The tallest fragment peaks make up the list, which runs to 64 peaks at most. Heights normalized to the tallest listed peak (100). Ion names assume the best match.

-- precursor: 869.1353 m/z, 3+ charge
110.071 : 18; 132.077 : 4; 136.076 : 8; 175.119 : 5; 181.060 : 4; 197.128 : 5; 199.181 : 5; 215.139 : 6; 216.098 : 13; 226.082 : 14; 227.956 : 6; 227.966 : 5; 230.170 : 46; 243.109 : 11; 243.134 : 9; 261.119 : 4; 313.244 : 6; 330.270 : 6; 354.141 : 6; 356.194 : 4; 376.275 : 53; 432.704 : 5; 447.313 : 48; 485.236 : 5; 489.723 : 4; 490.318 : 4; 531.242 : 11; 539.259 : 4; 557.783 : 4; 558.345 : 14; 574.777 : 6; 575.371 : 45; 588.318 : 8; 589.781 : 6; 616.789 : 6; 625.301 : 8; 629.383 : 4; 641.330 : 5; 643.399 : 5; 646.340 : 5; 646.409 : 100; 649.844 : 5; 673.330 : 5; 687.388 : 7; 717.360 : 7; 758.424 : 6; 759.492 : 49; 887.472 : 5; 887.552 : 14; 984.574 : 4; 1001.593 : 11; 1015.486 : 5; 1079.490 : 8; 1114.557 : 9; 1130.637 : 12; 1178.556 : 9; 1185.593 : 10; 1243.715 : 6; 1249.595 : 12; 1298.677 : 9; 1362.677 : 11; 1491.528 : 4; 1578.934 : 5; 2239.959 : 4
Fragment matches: 376.275 y1 | 447.313 y2 | 575.371 y3 | 646.409 y4 | 759.492 y5 | 887.552 y6 | 1001.593 y7 | 1130.637 y8 | 1243.715 y9 | 216.098 b2 | 1079.490 b7 | 1178.556 b8 | 589.781 b8++ | 1249.595 b9 | 625.301 b9++ | 1362.677 b10 | 558.345 y3-NH3 | 629.383 y4-NH3 | 984.574 y7-NH3 | 1015.486 b7-CH4SO | 531.242 b7-H2O++ | 1114.557 b8-CH4SO | 1185.593 b9-CH4SO | 616.789 b9-NH3++ | 1298.677 b10-CH4SO | 673.330 b10-NH3++ | 215.139 int LE-CO | 243.109 int NQ | 243.134 int LE | 356.194 int NQL | 485.236 int LENQ | 588.318 int DDK[+229.1629] | 643.399 int DK[+229.1629]VA | 687.388 int DDK[+229.1629]V | 717.360 int EDDK[+229.1629] | 230.170 cleaved tag
Candidate: TNM[+15.9949]EDDK[+229.1629]VALLENQLAQAK[+229.1629] (confident)
PTMs: oxidation on M3, a TMT 6/10/11-plex tag on K7 and a TMT 6/10/11-plex tag on K19
Elemental formula: C105[13C]8H191N27[15N]2O38S
Calculated monoisotopic mass: 2604.3835 Da
Intensity explained: 78%
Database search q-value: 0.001
Measured neutral mass: 2604.384 Da
Order taken from the database: T1-N2, M3-K7

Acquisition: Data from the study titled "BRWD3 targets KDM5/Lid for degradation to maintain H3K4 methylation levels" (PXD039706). The material is from Drosophila melanogaster. Sample conditions: material: embryos; time: 18-24 h after egg laying; extract: anti-HA immunoprecipitation; mixed conditions: BRWD3-HA IP and Oregon-R control IP, 3 replicates each. Protein cleavage by trypsin. Tandem mass spectra were obtained on Orbitrap Fusion by means of HCD fragmentation.